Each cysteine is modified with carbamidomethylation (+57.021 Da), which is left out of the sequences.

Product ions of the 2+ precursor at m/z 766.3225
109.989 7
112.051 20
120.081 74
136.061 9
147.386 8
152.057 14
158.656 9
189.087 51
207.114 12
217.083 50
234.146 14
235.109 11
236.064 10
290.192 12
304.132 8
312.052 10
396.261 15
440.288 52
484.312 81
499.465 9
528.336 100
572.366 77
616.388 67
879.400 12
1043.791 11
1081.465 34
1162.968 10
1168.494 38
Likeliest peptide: SEFSSDDDTQSVSK
Confidence: probable
Other candidates: nothing close
Formula: C61H94N16O30
Explained intensity: 33%
Bond coverage: 5 of 13
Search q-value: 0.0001
Source protein: LEM-like domain-containing protein (TRIADDRAFT_52400, B3RIA0)
Location: 62-75
Measured neutral mass: 1530.630 Da
Order not fixed by the main ion series: S1-E2, S5-D6, D7-V12, S13-K14
Marked peaks: Imm-F 120.08, a2 189.09, b2 217.08, y11 1168.49, y10 1081.47, y2 234.15, y8 879.40

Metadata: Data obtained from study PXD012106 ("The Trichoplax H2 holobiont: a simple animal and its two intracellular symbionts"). Species sampled: Trichoplax sp. H2. Experimental condition: material: whole animals. Protease for the digest: trypsin. Run on Q Exactive, fragmented with HCD.